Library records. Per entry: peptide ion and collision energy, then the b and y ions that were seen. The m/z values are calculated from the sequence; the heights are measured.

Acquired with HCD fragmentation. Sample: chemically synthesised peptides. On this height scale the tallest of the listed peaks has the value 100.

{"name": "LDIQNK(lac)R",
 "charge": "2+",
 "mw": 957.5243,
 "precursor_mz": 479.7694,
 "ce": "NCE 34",
 "mass": [175.12, 229.12, 309.17, 342.20, 365.71, 375.24, 423.23, 489.28, 617.34, 730.42, 845.45],
 "abundance": [45, 32, 2, 3, 6, 8, 1, 62, 100, 91, 80],
 "ann": ["y1", "b2", "y4++", "b3", "y5++", "y2", "y6++", "y3", "y4", "y5", "y6"]}

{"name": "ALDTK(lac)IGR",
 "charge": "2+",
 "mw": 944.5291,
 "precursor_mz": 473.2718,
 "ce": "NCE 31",
 "mass": [175.12, 185.13, 232.14, 273.17, 300.16, 301.16, 323.70, 345.22, 381.21, 386.22, 401.20, 437.75, 545.34, 601.32, 646.39, 714.40, 761.42, 771.42, 874.50],
 "abundance": [9, 33, 16, 3, 7, 1, 2, 23, 2, 1, 3, 1, 21, 2, 35, 1, 100, 1, 3],
 "ann": ["y1", "b2", "y2", "y4++", "b3", "b5++", "y5++", "y3", "y6++", "b7++", "b4", "y7++", "y4", "b5", "y5", "b6", "y6", "b7", "y7"]}

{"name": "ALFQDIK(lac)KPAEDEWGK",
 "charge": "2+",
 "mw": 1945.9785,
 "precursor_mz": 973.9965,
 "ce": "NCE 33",
 "mass": [147.11, 185.13, 204.13, 332.20, 390.21, 460.26, 519.26, 575.28, 634.28, 763.33, 881.94, 931.42, 1059.51, 1259.63, 1372.71, 1487.74, 1557.78],
 "abundance": [21, 21, 42, 12, 28, 5, 15, 28, 13, 8, 10, 100, 40, 36, 12, 18, 8],
 "ann": ["y1", "b2", "y2", "b3", "y3", "b4", "y4", "b5", "y5", "y6", "y14++", "y8", "y9", "y10", "y11", "y12", "b13"]}

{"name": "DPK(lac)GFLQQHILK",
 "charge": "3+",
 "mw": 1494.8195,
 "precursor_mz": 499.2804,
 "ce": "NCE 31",
 "mass": [147.11, 187.14, 213.09, 255.67, 260.20, 373.28, 383.73, 413.20, 429.72, 440.27, 470.22, 510.34, 513.81, 542.32, 562.28, 617.29, 618.82, 638.40, 642.38, 675.36, 730.38, 766.46, 858.44, 879.54, 1083.63, 1123.55, 1283.75],
 "abundance": [100, 5, 22, 3, 41, 17, 3, 47, 3, 21, 17, 38, 17, 69, 19, 40, 11, 46, 15, 4, 17, 31, 1, 26, 7, 3, 1],
 "ann": ["y1", "y3++", "b2", "y4++", "y2", "y3", "y6++", "b3", "b7++", "y7++", "b4", "y4", "y8++", "y9++", "b9++", "b5", "b10++", "y5", "y10++", "b11++", "b6", "y6", "b7", "y7", "y9", "b9", "y10"]}

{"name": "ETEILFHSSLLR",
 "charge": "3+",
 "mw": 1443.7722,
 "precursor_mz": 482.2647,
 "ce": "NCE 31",
 "mass": [175.12, 231.10, 288.20, 356.71, 360.14, 401.29, 430.24, 486.78, 488.32, 543.33, 575.35, 579.30, 607.85, 635.84, 658.37, 712.41, 859.48, 972.56, 1085.65],
 "abundance": [63, 16, 20, 92, 2, 12, 72, 50, 18, 21, 100, 1, 7, 3, 2, 63, 17, 10, 1],
 "ann": ["y1", "b2", "y2", "y6++", "b3", "y3", "y7++", "y8++", "y4", "y9++", "y5", "b10++", "y10++", "b11++", "y11++", "y6", "y7", "y8", "y9"]}

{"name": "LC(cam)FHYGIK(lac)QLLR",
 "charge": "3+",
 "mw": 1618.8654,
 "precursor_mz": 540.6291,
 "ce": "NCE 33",
 "mass": [175.12, 288.20, 365.23, 401.29, 529.35, 600.35, 673.88, 729.46, 778.33, 842.55, 899.57, 1062.63, 1199.69],
 "abundance": [38, 23, 10, 41, 87, 51, 11, 59, 12, 11, 92, 100, 14],
 "ann": ["y1", "y2", "y5++", "y3", "y4", "y9++", "y10++", "y5", "b6", "y6", "y7", "y8", "y9"]}

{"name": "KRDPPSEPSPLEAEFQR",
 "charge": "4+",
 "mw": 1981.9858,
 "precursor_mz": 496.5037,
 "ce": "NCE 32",
 "mass": [175.12, 200.62, 225.63, 285.20, 290.15, 303.18, 325.67, 341.19, 364.52, 400.23, 402.22, 405.71, 450.25, 454.24, 468.91, 495.26, 497.75, 511.92, 546.28, 579.29, 587.30, 602.82, 650.33, 667.34, 681.37, 695.34, 702.86, 767.38, 779.37, 792.39, 810.41, 892.45, 989.51],
 "abundance": [29, 4, 1, 1, 1, 10, 6, 2, 2, 19, 1, 10, 41, 10, 2, 2, 100, 1, 15, 40, 1, 28, 55, 31, 4, 1, 1, 3, 37, 3, 16, 3, 1],
 "ann": ["y1", "b3++", "y3++", "b2", "y4++", "y2", "y5++", "b6++", "b10+++", "b3", "b11+++", "b7++", "y3", "b8++", "b13+++", "y8++", "b9++", "b14+++", "b10++", "y4", "y10++", "b11++", "y5", "b12++", "b6", "y12++", "b13++", "b14++", "y6", "y14++", "b7", "y7", "y8"]}

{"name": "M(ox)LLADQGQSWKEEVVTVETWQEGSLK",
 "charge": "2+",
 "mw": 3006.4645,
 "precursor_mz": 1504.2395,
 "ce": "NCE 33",
 "mass": [147.11, 260.20, 261.13, 347.23, 374.21, 404.25, 445.25, 533.29, 560.27, 661.35, 745.35, 816.39, 847.43, 873.41, 948.48, 960.45, 1077.52, 1176.59, 1277.64, 1376.71, 1475.77, 1604.82, 1733.86, 1861.95],
 "abundance": [22, 22, 59, 23, 70, 100, 12, 79, 13, 39, 7, 6, 66, 10, 62, 8, 70, 30, 78, 38, 19, 21, 21, 10],
 "ann": ["y1", "y2", "b2", "y3", "b3", "y4", "b4", "y5", "b5", "y6", "b7", "b14++", "y7", "b8", "y8", "b9", "y9", "y10", "y11", "y12", "y13", "y14", "y15", "y16"]}

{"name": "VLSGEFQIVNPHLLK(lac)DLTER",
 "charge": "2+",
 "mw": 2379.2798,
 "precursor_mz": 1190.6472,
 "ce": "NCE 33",
 "mass": [175.12, 213.16, 300.19, 304.16, 357.21, 405.21, 486.26, 518.29, 633.32, 633.32, 647.36, 753.92, 761.38, 810.46, 833.44, 874.47, 946.52, 948.02, 973.54, 1059.60, 1084.57, 1087.58, 1141.11, 1196.66, 1293.72, 1321.69, 1407.76, 1434.77, 1506.83, 1619.91, 1747.97, 1747.97, 1863.00, 1895.04],
 "abundance": [14, 8, 4, 2, 2, 4, 10, 32, 18, 18, 4, 1, 19, 3, 14, 11, 24, 4, 3, 20, 5, 2, 1, 15, 100, 3, 52, 3, 43, 16, 7, 7, 2, 3],
 "ann": ["y1", "b2", "b3", "y2", "b4", "y3", "b5", "y4", "y5", "b6", "y10++", "y12++", "b7", "y13++", "y6", "b8", "y7", "y15++", "b9", "y8", "y18++", "b10", "y19++", "y9", "y10", "b12", "y11", "b13", "y12", "y13", "y14", "b15", "b16", "y15"]}

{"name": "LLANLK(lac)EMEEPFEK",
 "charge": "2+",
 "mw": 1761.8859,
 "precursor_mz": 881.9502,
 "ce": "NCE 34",
 "mass": [147.11, 227.18, 276.16, 298.21, 412.26, 423.22, 520.28, 525.34, 649.32, 778.36, 909.40, 1038.44, 1238.56, 1351.65, 1465.69, 1536.72],
 "abundance": [18, 40, 13, 10, 17, 13, 100, 9, 11, 15, 22, 36, 38, 13, 12, 12],
 "ann": ["y1", "b2", "y2", "b3", "b4", "y3", "y4", "b5", "y5", "y6", "y7", "y8", "y9", "y10", "y11", "y12"]}

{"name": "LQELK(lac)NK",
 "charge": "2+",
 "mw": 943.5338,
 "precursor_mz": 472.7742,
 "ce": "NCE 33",
 "mass": [147.11, 242.15, 261.16, 287.68, 371.19, 416.23, 461.27, 484.28, 574.36, 703.40, 831.46],
 "abundance": [17, 40, 51, 2, 16, 2, 51, 1, 40, 100, 31],
 "ann": ["y1", "b2", "y2", "y4++", "b3", "y6++", "y3", "b4", "y4", "y5", "y6"]}

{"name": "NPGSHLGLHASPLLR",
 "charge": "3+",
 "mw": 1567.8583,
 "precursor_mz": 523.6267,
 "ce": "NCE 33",
 "mass": [175.12, 212.10, 249.67, 269.12, 288.20, 293.19, 397.24, 401.29, 453.78, 457.24, 482.29, 492.75, 498.34, 538.83, 585.37, 606.30, 607.36, 650.88, 656.41, 663.32, 679.39, 727.91, 776.40, 793.47, 906.55, 963.57, 1076.66],
 "abundance": [44, 11, 6, 4, 2, 2, 37, 4, 2, 6, 16, 2, 55, 21, 71, 2, 19, 21, 100, 3, 33, 5, 6, 31, 6, 35, 10],
 "ann": ["y1", "b2", "y4++", "b3", "y2", "y5++", "y7++", "y3", "y8++", "b9++", "y9++", "b10++", "y4", "y10++", "y5", "b6", "y11++", "y12++", "y6", "b7", "y13++", "y14++", "b8", "y7", "y8", "y9", "y10"]}